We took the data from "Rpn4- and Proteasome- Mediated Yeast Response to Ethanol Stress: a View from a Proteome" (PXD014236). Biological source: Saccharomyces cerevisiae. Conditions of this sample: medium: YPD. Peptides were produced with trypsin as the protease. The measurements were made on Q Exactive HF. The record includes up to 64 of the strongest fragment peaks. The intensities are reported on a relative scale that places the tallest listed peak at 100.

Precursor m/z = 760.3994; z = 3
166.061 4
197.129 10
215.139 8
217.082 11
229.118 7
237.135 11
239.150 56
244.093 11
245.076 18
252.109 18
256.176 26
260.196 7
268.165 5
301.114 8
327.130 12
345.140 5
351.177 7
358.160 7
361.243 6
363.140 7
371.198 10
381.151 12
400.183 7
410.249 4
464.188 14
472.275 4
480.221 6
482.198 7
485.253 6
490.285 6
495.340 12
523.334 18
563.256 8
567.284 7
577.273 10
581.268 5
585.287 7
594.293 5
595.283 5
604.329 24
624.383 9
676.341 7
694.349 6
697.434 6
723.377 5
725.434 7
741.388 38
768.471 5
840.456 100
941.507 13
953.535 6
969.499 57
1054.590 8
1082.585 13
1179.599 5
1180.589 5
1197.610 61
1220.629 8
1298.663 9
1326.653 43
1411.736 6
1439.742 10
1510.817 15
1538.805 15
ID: VRPGITTDELDEIVHNETIK - 99%
Bond coverage: 16 of 19
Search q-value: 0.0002
Neutral mass: 2278.176 Da
Order not fixed by the main ion series: V1-R2, P3-G4, I19-K20
Fragment assignments:
197.129: int IT-18
215.139: int IT
217.082: int TD
229.118: int LD
237.135: y4-17^2
239.150: b2-17
244.093: int NE
245.076: int DE
252.109: int HN
256.176: b2
260.196: y2
268.165: int PGI
327.130: int NET-18
345.140: int NET
351.177: int VHN
358.160: int DEL
361.243: y3
363.140: int HNE-18
371.198: y6^2
381.151: int HNE
410.249: b4
472.275: y4-18
480.221: int VHNE
482.198: int HNET
485.253: b9^2
490.285: y4
495.340: a5
523.334: b5
585.287: int PGITTD
604.329: y5
624.383: b6
697.434: a7
723.377: y6-18
725.434: b7
741.388: y6
840.456: b8
941.507: a9
953.535: y8
969.499: b9
1054.590: a10
1082.585: b10
1179.599: b11-18
1180.589: b11-17
1197.610: b11
1298.663: a12
1326.653: b12
1411.736: a13
1439.742: b13
1510.817: a14
1538.805: b14